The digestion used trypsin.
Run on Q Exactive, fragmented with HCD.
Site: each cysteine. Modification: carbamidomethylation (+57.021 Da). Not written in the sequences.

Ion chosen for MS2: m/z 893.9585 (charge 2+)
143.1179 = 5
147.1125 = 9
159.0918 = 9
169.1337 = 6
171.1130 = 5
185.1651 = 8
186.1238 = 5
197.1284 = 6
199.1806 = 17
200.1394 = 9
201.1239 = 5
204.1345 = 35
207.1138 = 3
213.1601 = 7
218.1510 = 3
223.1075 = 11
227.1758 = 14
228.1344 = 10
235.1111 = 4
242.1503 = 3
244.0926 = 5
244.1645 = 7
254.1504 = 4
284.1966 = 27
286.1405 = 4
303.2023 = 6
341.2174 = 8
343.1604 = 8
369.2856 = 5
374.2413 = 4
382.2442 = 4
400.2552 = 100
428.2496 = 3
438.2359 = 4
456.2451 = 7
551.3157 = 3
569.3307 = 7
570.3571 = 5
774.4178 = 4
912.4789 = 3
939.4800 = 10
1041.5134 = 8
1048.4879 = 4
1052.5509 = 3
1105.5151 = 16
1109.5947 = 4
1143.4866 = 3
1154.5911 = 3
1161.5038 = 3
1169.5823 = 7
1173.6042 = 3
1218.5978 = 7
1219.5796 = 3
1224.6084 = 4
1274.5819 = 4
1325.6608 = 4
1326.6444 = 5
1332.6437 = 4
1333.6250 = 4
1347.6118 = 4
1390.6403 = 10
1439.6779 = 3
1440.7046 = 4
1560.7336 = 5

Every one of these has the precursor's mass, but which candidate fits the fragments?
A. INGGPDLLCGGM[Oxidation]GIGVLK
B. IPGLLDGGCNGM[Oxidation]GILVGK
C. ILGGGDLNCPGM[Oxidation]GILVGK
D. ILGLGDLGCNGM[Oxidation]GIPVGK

Candidate D: ILGLGDLGCNGM[Oxidation]GIPVGK. Matches among the b and y ions: 2 for A, 3 for B, 7 for C and 16 for D.

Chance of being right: 0.90
Peak identities: 147.1125 y1, 204.1345 y2, 303.2023 y3, 400.2552 y4, 570.3571 y6, 774.4178 y8, 1048.4879 y10, 1105.5151 y11, 1218.5978 y12, 1333.6250 y13, 1390.6403 y14, 1560.7336 y16, 227.1758 b2, 284.1966 b3, 569.3307 b6, 1274.5819 b13, 186.1238 y2-H2O, 382.2442 y4-H2O, 1041.5134 y11-CH4SO, 1154.5911 y12-CH4SO, 1326.6444 y14-CH4SO, 551.3157 b6-H2O, 199.1806 a2, 143.1179 int. LG-CO, 169.1337 int. PV-CO, 171.1130 int. LG, 197.1284 int. PV, 228.1344 int. GLG, 254.1504 int. PVG, 286.1405 int. LGD, 341.2174 int. LGLG, 343.1604 int. GLGD